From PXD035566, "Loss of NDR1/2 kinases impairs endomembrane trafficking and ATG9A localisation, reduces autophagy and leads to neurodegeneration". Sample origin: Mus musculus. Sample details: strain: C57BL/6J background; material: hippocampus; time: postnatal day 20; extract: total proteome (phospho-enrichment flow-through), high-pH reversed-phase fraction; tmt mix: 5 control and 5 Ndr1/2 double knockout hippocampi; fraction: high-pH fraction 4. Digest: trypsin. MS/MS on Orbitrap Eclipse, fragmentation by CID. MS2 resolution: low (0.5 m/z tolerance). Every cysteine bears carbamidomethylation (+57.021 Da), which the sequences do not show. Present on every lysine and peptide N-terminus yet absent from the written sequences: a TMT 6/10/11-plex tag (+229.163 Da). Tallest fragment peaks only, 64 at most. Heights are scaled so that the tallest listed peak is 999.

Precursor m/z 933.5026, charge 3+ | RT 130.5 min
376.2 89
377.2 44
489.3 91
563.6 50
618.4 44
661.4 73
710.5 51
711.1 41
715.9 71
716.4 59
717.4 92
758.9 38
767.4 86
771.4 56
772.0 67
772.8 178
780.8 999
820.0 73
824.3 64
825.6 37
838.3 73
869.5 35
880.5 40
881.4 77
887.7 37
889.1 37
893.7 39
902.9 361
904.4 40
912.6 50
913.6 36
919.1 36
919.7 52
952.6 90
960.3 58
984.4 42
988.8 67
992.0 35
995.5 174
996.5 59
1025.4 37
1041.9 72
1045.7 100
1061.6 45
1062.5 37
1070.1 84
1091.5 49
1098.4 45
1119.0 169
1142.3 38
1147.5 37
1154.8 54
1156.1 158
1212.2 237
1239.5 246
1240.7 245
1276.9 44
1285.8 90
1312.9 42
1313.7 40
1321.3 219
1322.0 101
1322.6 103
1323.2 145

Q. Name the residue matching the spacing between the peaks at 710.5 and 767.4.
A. The gap amounts to 56.9; the matching residue is glycine (G) at residue mass 57.0.

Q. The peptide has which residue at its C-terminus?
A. Lysine, written K.

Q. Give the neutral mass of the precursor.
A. 2797.486 Da, from (m/z − 1.00728) × 3.

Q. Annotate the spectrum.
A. y1 376.2, y2 489.3, y3 618.4, y4 717.4, y8 1061.6, y11++ 715.9, y12++ 780.8, y14++ 902.9, y18++ 1119.0, b4 710.5, b5 767.4, b6 880.5, b7 995.5, b9 1239.5, b12++ 820.0, b13++ 869.5, b16++ 992.0, b20++ 1212.2, b7 13C 996.5, y8 13C 1062.5

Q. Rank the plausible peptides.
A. FSVFGIDEDERNVSTGVVELK
Probability: 0.99
Competing matches: none

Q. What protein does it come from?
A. Synaptotagmin-12 (Syt12, Q920N7), residues 237 to 257.

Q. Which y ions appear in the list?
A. y1, y2, y3, y4, y8, y11, y12, y14 and y18.

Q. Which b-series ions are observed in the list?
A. b4, b5, b6, b7, b9, b12, b13, b16 and b20.